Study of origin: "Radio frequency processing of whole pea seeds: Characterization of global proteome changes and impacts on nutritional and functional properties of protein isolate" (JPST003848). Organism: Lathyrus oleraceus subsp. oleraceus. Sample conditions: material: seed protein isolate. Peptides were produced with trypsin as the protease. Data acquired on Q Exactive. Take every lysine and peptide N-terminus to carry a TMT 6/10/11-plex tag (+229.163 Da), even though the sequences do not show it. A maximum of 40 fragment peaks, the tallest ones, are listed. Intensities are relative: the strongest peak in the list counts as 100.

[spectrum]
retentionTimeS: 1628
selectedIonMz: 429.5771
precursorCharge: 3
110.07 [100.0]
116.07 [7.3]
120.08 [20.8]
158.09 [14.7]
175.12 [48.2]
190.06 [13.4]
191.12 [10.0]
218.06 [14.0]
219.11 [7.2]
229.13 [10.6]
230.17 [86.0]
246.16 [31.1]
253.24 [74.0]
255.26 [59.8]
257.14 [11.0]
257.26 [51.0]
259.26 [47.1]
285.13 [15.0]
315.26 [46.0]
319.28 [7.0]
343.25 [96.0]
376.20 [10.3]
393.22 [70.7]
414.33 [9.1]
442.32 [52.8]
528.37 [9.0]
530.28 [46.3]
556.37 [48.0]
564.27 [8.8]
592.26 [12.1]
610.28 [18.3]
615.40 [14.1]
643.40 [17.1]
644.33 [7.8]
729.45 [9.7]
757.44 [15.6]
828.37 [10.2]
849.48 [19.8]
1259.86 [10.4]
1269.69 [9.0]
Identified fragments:
* 175.12 = y1 +R
* 246.16 = y2 +A
* 393.22 = y3 +F
* 530.28 = y4 +H
* 644.33 = y5 +N
* 343.25 = b1 +I
* 442.32 = b2 +V
* 556.37 = b3 +N
* 643.40 = b4 +S
* 757.44 = b5 +N
* 158.09 = y1-NH3
* 229.13 = y2-NH3
* 376.20 = y3-NH3
* 828.37 = y7-NH3
* 315.26 = a1
* 414.33 = a2
* 528.37 = a3
* 615.40 = a4
* 729.45 = a5
* 191.12 = int FA-CO
* 219.11 = int FA
* 257.14 = int HF-CO
* 285.13 = int HF
* 110.07 = imm H
* 120.08 = imm F
* 230.17 = tag ion
Interpretation: IVNSNHFAR (confidence 99%)
Error: +0.0 ppm | Matched intensity: 70% | Observed mass: 1285.709 Da